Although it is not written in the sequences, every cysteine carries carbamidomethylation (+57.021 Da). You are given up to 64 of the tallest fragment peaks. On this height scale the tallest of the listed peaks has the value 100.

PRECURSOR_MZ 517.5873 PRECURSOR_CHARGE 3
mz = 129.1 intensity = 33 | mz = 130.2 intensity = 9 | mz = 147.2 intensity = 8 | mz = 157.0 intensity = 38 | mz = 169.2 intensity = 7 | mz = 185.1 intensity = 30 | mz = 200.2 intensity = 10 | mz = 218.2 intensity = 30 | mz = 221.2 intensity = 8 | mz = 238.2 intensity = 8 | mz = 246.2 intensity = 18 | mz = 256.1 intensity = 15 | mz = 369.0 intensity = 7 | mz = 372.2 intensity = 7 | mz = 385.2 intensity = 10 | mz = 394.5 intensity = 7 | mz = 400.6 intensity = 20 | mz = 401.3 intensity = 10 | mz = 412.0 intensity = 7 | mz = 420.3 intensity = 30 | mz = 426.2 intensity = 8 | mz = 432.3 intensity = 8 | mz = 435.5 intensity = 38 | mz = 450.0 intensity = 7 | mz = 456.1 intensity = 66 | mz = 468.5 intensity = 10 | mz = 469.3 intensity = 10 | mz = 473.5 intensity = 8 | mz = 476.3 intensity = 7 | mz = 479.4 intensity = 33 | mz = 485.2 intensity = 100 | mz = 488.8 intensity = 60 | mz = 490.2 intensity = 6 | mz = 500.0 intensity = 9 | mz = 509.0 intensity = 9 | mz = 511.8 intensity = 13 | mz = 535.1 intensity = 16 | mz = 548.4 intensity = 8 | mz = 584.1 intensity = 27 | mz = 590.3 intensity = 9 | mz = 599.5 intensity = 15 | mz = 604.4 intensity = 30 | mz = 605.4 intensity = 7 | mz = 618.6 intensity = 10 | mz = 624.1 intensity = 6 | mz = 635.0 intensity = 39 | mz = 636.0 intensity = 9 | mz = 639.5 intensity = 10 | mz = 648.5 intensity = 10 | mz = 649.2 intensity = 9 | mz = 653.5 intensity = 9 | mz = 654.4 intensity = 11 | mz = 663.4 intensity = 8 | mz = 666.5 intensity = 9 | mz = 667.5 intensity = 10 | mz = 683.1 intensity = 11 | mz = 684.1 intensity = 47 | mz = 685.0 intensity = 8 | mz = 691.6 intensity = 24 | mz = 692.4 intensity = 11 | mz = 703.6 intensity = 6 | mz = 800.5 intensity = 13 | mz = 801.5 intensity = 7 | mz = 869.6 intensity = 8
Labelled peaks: y1 at 147.2 | y2 at 218.2 | y4 at 476.3 | y5 at 604.4 | y7 at 800.5 | y9++ at 548.4 | y11++ at 648.5 | y12++ at 684.1 | y13+++ at 488.8 | b2 at 185.1 | b3 at 256.1 | b4 at 385.2 | b12++ at 667.5 | y1-H2O at 129.1 | y8-H3PO4 at 869.6 | y8-H3PO4++ at 435.5 | y11-H3PO4++ at 599.5 | y12-H3PO4++ at 635.0 | b3-H2O at 238.2 | b12-H3PO4++ at 618.6 | a2 at 157.0 | precursor-H3PO4+++ at 485.2 | precursor-H2O+++ at 511.8 | y5 13C at 605.4 | y7 13C at 801.5
Proposed peptide: SPAEAKS[+79.9663]PVKEEAK (prob. 99%)
Chemical formula: C63H108N17O26P | Theoretical neutral mass: 1549.7389 Da | Error: +0.8 ppm | Protein's organism: Homo sapiens | Residues the ladder does not order: K6-S7, P8-V9

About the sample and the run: The biological source of the sample is Homo sapiens. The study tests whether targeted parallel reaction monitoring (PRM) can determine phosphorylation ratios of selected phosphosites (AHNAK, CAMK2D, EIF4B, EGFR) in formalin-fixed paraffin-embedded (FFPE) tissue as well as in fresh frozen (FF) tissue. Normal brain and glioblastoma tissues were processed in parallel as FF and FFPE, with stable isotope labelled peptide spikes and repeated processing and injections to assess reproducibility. Recorded for this sample: material: fresh frozen brain tissue; clinical group: normal brain. MS/MS acquired on Orbitrap Fusion Lumos. Fragment masses are of low resolution, good to about 0.5 m/z.